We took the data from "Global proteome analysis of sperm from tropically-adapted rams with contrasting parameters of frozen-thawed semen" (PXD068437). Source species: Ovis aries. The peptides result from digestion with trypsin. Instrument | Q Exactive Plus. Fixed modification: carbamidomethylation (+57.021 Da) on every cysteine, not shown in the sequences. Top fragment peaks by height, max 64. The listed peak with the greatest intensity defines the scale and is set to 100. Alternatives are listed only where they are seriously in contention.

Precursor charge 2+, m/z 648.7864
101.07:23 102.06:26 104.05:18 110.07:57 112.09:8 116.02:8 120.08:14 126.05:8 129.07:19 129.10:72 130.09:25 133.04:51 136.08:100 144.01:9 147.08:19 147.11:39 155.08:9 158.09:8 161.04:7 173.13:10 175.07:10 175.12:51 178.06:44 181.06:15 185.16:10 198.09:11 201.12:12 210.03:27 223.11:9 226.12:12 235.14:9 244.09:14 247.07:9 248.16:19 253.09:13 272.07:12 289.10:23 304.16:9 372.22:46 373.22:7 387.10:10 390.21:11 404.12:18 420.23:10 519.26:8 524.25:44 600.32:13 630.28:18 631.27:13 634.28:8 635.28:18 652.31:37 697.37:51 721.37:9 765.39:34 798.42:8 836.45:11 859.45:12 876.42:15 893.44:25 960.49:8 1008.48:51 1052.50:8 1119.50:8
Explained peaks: y1 (175.12) | y2 (304.16) | y4 (524.25) | y5 (652.31) | y6 (765.39) | y7 (893.44) | y8 (1008.48) | b2 (289.10) | b3 (404.12) | y1-NH3 (158.09) | y5-NH3 (635.28) | y7-NH3 (876.42) | y9-NH3 (1119.50) | b2-NH3 (272.07) | b3-NH3 (387.10) | a1 (133.04) | imm. Q (101.07) | imm. E (102.06) | imm. R-NH3 (112.09) | imm. Y (136.08)
Interpretation: CQDQLQGYER, confident
Modified residues: only the fixed ones
Elemental formula: C52H81N17O20S
Theoretical neutral mass: 1295.5564 Da
Matched intensity: 43%
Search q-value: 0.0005
Protein: Outer dense fiber of sperm tails 2 (ODF2, A0AC11E7G9)
Residues: 696-705
Stretches of unproven order: C1-Q2, G7-Y8